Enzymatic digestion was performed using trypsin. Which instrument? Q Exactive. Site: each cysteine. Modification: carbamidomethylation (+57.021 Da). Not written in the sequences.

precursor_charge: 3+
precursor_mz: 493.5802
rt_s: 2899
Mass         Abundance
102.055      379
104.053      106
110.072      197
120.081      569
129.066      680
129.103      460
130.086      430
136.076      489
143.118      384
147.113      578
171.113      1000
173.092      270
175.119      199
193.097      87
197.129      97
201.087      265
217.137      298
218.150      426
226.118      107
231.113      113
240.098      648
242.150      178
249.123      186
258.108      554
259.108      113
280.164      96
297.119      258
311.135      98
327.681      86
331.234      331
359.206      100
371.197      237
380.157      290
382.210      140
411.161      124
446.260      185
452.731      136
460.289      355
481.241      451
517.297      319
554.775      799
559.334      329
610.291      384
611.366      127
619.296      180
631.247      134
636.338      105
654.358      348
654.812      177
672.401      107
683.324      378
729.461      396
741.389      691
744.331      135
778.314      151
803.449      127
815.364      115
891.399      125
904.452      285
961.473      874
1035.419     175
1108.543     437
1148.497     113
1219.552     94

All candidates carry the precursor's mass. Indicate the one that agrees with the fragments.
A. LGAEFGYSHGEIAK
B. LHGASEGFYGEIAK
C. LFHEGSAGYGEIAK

A fits best. In terms of matched b and y ions, the counts are 20 for A, 6 for B and 6 for C.

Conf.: 99%
Annotation: 171.113: b2 | 961.473: y9 | 554.775: y10²⁺ | 741.389: y7 | 129.066: int(GA) | 240.098: int(GAE-H2O) | 147.113: y1 | 120.081: immonium F | 258.108: int(GAE) | 136.076: immonium Y | 129.103: y1-H2O | 481.241: y9²⁺ | 1108.543: y10 | 130.086: y1-NH3 | 218.150: y2 | 143.118: a2 | 610.291: y11-H2O²⁺ | 102.055: immonium E | 683.324: y13²⁺ | 654.358: y6 | 331.234: y3 | 517.297: y5 | 904.452: y8 | 173.092: int(AE-CO) | 201.087: int(AE) | 371.197: b4 | 110.072: immonium H | 619.296: y11²⁺ | 242.150: b3 | 654.812: y12²⁺ | 452.731: y8²⁺ | 411.161: int(SHGE) | 1148.497: b11 | 327.681: y6²⁺